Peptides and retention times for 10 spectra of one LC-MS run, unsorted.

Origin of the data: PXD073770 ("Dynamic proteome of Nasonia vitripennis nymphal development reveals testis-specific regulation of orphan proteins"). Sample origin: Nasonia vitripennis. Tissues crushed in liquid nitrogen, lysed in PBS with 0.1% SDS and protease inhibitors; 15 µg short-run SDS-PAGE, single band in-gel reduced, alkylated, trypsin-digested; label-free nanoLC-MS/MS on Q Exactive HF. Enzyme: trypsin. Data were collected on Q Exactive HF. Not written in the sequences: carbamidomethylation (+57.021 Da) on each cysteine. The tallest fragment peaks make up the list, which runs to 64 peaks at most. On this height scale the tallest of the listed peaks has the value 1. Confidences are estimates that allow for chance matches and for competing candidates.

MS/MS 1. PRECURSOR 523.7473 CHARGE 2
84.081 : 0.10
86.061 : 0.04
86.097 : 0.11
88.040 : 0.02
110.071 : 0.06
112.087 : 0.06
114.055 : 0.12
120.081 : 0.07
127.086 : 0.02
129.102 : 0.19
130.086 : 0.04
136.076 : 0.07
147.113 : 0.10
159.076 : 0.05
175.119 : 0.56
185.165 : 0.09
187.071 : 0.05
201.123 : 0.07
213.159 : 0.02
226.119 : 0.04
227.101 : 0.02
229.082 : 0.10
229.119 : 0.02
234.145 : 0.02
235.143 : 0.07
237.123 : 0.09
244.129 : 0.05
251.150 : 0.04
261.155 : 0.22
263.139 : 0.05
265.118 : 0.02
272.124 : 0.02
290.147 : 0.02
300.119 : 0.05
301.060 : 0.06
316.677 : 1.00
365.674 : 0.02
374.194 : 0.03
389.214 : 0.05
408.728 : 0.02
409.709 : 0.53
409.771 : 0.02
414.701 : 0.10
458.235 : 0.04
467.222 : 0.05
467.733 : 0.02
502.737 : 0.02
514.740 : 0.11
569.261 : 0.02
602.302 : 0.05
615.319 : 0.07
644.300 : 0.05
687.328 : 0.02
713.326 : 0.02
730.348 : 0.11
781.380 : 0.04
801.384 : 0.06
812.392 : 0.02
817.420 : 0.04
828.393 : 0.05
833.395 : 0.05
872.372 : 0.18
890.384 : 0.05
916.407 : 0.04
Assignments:
86.061	a1
88.040	D immonium
112.087	R-17 immonium
114.055	b1
159.076	internal DA-28
175.119	y1
187.071	internal DA
229.082	b2
272.124	a3
290.147	y2
300.119	b3
316.677	y5(2+)
365.674	y6-17(2+)
374.194	y6(2+)
389.214	y3
409.709	y7(2+)
458.235	internal DSRV
467.222	y8(2+)
514.740	p-18(2+)
615.319	y5-17
730.348	y6-17
801.384	y7-17
872.372	b8
916.407	y8-17
Shortlist: {"(ac)-ADADSRVDR": "99%"}
RT (min): 16.4

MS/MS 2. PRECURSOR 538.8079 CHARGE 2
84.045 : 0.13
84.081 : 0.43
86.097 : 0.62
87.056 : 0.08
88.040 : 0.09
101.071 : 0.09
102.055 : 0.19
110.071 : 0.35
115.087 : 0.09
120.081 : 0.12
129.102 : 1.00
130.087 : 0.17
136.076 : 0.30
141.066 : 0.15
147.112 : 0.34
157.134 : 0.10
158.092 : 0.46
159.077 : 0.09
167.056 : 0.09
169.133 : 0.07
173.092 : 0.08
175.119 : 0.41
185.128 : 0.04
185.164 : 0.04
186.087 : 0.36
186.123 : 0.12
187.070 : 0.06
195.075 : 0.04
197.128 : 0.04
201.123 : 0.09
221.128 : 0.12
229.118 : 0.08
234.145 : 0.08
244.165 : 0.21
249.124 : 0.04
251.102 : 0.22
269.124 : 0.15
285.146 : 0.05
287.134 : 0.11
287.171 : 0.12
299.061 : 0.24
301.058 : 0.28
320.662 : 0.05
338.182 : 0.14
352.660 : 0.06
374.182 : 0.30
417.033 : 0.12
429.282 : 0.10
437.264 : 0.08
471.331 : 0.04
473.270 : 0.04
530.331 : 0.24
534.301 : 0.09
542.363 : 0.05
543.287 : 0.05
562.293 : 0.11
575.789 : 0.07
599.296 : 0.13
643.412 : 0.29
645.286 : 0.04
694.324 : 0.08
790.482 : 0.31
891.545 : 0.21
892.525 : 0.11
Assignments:
84.081	K-17 immonium
86.097	L/I immonium
87.056	a1
120.081	F immonium
129.102	y1-18
130.087	y1-17
147.112	y1
158.092	a2
186.087	b2
244.165	y2
269.124	b3-18
287.134	b3
287.171	internal TGK
429.282	y4
437.264	y8-18(2+)
473.270	y9-17(2+)
530.331	y5
643.412	y6
790.482	y7
Shortlist: {"NATFLTGKPK": "99%"}
RT (min): 23.2

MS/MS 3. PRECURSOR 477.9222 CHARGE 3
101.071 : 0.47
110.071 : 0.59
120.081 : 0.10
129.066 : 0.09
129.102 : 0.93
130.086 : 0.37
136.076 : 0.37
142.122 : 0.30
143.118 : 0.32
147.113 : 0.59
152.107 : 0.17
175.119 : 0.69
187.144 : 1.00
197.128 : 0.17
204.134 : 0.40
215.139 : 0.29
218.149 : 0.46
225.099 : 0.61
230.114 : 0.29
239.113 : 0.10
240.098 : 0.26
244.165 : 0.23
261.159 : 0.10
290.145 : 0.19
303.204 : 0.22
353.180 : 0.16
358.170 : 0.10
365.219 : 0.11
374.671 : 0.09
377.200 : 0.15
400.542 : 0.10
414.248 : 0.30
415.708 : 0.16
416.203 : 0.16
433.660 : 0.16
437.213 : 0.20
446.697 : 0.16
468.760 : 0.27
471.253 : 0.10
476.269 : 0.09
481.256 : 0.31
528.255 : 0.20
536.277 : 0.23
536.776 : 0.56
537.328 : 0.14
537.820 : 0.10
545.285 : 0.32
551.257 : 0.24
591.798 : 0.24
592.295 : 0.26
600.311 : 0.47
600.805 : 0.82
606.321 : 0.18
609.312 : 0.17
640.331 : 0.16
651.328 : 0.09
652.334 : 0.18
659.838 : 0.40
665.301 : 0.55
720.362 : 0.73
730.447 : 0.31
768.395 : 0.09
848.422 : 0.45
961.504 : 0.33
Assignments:
101.071	Q immonium
175.119	y1
187.144	a2
197.128	b2-18
215.139	b2
358.170	internal TQQ
415.708	y7-18(2+)
416.203	y7-17(2+)
471.253	b4
481.256	y8(2+)
536.277	y9-18(2+)
536.776	y9-17(2+)
545.285	y9(2+)
600.311	y10-18(2+)
600.805	y10-17(2+)
606.321	y5
609.312	y10(2+)
651.328	y11-17(2+)
659.838	y11(2+)
720.362	y6
848.422	y7
961.504	y8
Shortlist: {"LTQQLQNESSKR": "99%"}
RT (min): 14.7

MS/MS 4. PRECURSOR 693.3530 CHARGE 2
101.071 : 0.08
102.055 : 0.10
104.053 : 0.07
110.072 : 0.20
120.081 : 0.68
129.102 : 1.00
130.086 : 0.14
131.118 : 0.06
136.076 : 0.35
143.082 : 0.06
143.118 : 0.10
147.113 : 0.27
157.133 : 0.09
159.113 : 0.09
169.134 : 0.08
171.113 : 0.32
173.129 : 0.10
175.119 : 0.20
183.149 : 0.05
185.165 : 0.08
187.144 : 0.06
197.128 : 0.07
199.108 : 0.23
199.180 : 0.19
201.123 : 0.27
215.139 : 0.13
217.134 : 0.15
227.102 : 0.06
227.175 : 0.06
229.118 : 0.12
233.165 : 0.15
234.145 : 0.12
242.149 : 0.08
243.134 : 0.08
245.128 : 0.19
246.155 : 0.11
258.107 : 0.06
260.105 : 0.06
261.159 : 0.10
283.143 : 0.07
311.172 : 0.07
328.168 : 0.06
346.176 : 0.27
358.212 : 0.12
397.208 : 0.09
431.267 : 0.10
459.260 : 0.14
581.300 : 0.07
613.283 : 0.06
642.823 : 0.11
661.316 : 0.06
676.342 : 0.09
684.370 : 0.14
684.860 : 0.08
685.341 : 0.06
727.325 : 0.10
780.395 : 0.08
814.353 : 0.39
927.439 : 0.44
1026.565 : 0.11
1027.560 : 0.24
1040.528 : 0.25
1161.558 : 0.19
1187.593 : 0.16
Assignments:
120.081	F immonium
129.102	y1-18
130.086	y1-17
136.076	Y immonium
147.113	y1
171.113	a2
173.129	internal LS-28
199.108	b2
199.180	internal LL-28
201.123	internal LS
217.134	internal PF-28
227.175	internal LL
233.165	internal FL-28
234.145	y2
245.128	internal PF
261.159	internal FL
328.168	b3-18
346.176	b3
358.212	internal PFL
397.208	y3
431.267	a4
459.260	b4
613.283	y5
642.823	y11(2+)
727.325	y6
814.353	y7
927.439	y8
1040.528	y9
1187.593	y10
Shortlist: {"TPFLLSNTDYSK": "99%"}
RT (min): 61.9

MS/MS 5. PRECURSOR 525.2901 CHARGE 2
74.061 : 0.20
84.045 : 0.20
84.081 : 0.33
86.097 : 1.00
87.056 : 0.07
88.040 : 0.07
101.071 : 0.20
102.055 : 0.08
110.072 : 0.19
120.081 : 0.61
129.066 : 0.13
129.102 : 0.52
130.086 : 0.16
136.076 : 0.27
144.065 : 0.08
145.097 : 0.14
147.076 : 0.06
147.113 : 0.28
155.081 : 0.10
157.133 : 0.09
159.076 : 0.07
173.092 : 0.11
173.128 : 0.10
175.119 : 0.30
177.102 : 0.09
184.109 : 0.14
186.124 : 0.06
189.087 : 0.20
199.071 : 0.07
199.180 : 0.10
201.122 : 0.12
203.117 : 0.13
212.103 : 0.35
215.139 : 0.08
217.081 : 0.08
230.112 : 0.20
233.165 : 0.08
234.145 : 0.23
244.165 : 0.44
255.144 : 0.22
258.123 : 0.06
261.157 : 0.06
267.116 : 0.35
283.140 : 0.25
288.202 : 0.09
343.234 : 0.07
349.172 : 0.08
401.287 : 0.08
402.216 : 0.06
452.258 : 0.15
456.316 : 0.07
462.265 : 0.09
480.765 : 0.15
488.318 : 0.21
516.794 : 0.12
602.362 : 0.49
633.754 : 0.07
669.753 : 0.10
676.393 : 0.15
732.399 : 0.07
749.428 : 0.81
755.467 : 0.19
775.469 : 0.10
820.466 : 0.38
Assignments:
74.061	T immonium
86.097	L/I immonium
87.056	N immonium
101.071	a2
120.081	F immonium
129.066	b2
145.097	internal TA-28
155.081	internal TA-18
159.076	internal GT
173.092	internal TA
173.128	internal SL-28
175.119	y1
201.122	internal SL
212.103	b3-18
230.112	b3
283.140	b4-18
288.202	y2
401.287	y3
452.258	y8-18(2+)
480.765	y9-18(2+)
488.318	y4
602.362	y5
732.399	y6-17
749.428	y6
820.466	y7
Shortlist: {"AGTAFNSLIR": "99%"}
RT (min): 53.1

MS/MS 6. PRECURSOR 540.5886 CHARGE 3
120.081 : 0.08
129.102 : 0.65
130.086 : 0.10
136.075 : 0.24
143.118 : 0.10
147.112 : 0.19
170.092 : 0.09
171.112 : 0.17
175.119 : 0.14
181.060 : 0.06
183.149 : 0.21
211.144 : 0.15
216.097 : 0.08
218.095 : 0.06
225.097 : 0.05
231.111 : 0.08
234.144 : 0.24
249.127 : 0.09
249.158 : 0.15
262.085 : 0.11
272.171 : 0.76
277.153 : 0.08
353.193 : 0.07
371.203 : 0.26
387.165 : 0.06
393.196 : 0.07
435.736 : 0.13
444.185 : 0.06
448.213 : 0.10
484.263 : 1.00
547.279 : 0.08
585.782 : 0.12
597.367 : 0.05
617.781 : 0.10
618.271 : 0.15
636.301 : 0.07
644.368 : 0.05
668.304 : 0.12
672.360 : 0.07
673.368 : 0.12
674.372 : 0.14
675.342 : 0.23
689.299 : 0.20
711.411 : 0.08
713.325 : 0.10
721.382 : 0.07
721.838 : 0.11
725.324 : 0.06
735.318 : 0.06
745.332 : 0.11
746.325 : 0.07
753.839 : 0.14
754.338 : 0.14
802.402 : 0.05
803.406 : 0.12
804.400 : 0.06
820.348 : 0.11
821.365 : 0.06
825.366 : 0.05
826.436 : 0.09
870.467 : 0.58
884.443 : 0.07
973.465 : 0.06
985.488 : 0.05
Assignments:
129.102	y1-18
130.086	y1-17
143.118	a2
147.112	y1
171.112	b2
216.097	internal TGG
234.144	y2
262.085	internal GGM(ox)
353.193	y3-18
371.203	y3
585.782	y11-64(2+)
597.367	y5
617.781	y11(2+)
636.301	y12-64(2+)
668.304	y12(2+)
711.411	y6
721.838	y14-64(2+)
725.324	y13(2+)
753.839	y14(2+)
754.338	y14(2+) M+1
826.436	y7
973.465	y8
Shortlist: {"IGNTGGM(ox)M(ox)DNILHSK": "99%"}
RT (min): 26.0

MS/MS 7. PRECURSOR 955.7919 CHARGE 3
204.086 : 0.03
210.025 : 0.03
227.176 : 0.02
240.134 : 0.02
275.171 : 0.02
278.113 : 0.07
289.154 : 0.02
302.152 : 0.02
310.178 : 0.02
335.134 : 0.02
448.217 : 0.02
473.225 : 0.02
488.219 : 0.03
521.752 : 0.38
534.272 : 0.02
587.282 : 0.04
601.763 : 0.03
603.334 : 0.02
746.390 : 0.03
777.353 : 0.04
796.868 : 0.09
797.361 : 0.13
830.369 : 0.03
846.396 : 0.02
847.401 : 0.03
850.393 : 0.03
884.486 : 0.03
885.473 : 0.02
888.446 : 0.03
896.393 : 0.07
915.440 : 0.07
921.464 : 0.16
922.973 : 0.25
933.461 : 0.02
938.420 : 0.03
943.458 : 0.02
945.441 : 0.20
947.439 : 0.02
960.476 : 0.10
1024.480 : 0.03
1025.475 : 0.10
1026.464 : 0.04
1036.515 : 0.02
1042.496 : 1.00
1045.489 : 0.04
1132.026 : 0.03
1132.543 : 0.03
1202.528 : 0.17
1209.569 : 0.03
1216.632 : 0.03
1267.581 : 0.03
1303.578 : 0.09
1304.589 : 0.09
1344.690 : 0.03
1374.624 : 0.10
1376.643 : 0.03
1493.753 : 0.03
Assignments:
275.171	y2
278.113	internal YN
335.134	internal YNG
448.217	b4
473.225	y8(2+)
488.219	b5-17
521.752	y9(2+)
534.272	y4
587.282	b6-17
601.763	y10(2+)
746.390	b13(2+)
777.353	y6
830.369	b8-17
847.401	b8
943.458	b9-17
945.441	y8
960.476	b9
1024.480	y9-18
1025.475	y9-17
1042.496	y9
1202.528	y10
1209.569	y21(2+)
1216.632	b11
1303.578	y11
1304.589	y11 M+1
1344.690	b12
1374.624	y12
Shortlist: {"AVYNGVDQLKQQFATCPPANEQMQK": "99%"}
RT (min): 58.9

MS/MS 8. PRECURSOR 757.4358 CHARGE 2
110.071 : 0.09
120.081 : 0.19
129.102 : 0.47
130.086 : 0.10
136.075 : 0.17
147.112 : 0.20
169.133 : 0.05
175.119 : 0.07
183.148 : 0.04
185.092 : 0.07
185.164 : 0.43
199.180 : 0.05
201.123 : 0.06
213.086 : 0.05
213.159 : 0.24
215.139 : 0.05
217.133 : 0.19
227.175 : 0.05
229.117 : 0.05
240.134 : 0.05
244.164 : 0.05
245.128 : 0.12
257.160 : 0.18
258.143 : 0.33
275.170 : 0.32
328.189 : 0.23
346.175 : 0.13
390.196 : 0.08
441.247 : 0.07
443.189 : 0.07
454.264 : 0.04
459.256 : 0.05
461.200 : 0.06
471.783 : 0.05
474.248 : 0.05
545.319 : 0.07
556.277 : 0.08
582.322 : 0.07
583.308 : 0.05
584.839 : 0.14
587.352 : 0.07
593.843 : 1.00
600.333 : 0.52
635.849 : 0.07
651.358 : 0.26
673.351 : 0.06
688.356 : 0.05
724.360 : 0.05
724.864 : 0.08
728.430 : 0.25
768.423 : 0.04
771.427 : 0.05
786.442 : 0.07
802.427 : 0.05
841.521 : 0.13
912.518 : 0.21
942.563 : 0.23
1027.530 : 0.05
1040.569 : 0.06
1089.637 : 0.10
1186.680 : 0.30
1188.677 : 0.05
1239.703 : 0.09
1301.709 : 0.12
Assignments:
120.081	F immonium
129.102	y1-18
130.086	y1-17
147.112	y1
185.092	internal DP-28
185.164	a2
201.123	internal LD-28
213.086	internal DP
213.159	b2
215.139	internal TI
217.133	internal PF-28
229.117	internal LD
245.128	internal PF
257.160	y2-18
258.143	y2-17
275.170	y2
328.189	b3
346.175	internal PFT
390.196	y3
454.264	internal KPID
461.200	internal DPFT
471.783	y8(2+)
545.319	y9(2+)
582.322	y5-18
583.308	y5-17
584.839	y10-18(2+)
587.352	internal PFTIK
593.843	y10(2+)
600.333	y5
651.358	y11(2+)
673.351	b6
728.430	y6
768.423	b7-18
786.442	b7
841.521	y7
942.563	y8
1089.637	y9
1186.680	y10
1239.703	b11
1301.709	y11
Shortlist: {"VLDPFTIKPIDQK": "99%"}
RT (min): 64.4

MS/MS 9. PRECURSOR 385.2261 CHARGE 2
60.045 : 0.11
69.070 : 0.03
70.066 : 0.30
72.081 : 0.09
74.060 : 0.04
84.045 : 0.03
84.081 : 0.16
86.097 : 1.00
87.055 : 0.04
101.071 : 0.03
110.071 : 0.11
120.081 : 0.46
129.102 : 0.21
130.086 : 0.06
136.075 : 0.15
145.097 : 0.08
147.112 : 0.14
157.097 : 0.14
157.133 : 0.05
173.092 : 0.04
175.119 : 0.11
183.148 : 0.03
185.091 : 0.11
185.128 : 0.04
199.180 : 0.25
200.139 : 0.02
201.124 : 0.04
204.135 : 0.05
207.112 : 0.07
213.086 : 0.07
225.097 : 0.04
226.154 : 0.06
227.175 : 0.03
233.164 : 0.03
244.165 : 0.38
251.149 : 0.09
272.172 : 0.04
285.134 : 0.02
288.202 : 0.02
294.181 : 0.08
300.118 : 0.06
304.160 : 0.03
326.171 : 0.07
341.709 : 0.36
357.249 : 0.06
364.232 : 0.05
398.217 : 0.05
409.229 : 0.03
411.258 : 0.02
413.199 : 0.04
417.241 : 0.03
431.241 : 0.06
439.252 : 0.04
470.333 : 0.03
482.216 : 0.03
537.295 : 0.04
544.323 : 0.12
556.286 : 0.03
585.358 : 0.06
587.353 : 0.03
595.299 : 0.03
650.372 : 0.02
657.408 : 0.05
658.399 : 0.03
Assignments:
60.045	a1
70.066	P immonium
84.081	K-17 immonium
86.097	L/I immonium
129.102	y1-18
130.086	y1-17
147.112	y1
157.097	a2
185.091	b2
199.180	internal LI-28
213.086	internal PD
226.154	y2-18
227.175	internal LI
244.165	y2
300.118	b3
326.171	internal PDL
341.709	y6(2+)
357.249	y3
413.199	b4
439.252	internal PDLI
470.333	y4
585.358	y5
Shortlist: {"SPDLIPK": "99%"}
RT (min): 36.9

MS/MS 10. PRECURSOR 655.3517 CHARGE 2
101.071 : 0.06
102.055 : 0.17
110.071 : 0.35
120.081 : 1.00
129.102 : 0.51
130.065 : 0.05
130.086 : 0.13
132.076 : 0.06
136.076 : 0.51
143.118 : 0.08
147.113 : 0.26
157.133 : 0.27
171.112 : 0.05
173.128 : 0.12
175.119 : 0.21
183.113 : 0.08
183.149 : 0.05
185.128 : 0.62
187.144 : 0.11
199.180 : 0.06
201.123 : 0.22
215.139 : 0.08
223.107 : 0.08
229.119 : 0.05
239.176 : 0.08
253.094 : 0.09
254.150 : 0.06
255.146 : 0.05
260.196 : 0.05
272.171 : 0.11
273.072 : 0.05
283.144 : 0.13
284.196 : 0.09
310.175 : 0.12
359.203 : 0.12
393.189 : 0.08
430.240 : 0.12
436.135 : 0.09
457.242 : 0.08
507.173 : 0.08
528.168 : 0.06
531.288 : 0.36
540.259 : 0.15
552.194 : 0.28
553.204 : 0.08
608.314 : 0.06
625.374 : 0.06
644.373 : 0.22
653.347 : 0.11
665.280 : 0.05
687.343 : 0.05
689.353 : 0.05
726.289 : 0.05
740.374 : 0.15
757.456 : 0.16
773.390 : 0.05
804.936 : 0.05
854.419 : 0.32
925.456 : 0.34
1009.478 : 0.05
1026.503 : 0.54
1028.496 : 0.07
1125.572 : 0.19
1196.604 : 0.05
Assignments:
120.081	F immonium
143.118	internal AV-28
157.133	a2
171.112	internal AV
173.128	internal VT-28
175.119	y1
183.113	internal VT-18
185.128	b2
201.123	internal VT
284.196	b3
393.189	y3
540.259	y4
653.347	y5
740.374	y6
854.419	y7
925.456	y8
1009.478	y9-17
1026.503	y9
1125.572	y10
1196.604	y11
Shortlist: {"LAVTANSLFSMR": "99%"}
RT (min): 74.2